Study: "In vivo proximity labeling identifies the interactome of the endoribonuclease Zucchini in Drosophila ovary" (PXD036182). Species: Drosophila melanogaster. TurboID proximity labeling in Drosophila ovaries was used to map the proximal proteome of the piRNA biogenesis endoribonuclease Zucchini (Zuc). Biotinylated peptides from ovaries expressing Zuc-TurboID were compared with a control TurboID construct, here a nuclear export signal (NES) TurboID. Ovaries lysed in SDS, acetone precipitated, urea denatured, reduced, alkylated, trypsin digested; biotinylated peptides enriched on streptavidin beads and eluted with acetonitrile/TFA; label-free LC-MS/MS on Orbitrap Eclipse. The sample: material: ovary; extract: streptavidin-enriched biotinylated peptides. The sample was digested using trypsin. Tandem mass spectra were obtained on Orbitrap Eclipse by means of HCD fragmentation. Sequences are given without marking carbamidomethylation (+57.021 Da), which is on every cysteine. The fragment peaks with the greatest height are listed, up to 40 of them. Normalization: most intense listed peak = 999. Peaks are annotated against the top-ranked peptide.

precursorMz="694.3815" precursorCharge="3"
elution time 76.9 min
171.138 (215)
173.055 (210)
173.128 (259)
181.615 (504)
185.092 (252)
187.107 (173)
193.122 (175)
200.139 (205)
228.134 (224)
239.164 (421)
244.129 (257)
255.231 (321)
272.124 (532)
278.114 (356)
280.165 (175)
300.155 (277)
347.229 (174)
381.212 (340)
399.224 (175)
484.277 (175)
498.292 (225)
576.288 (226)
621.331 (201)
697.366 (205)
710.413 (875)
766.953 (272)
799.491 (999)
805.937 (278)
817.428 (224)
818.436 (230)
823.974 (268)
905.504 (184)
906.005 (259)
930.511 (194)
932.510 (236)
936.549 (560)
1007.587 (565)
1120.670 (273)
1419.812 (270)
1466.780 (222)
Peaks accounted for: y3 +SLK = 347.229; y7 = 799.491; y8 +H = 936.549; y9 +A = 1007.587; y10 +L = 1120.670; y13 +GEL = 1419.812; y13++ = 710.413; y14++ +I = 766.953; y15++ +N = 823.974; y16++ +Y = 905.504; b2 +DG = 173.055; b3 +V = 272.124; a3 = 244.129; internal-NI-CO = 200.139; internal-NI = 228.134; internal-YN = 278.114; internal-IGE = 300.155; y16++ isotope = 906.005
Best hit: DGVYNIGELLAHPILESLK - 0.99
Formula: C95H153N23O29; Error: +1.1 ppm; Source protein: 26S proteasome non-ATPase regulatory subunit 13 (Rpn9, Q7KMP8); Protein positions: 213-231; Order taken from the database: D1-G2, G7-L9, P13-E16, S17-K19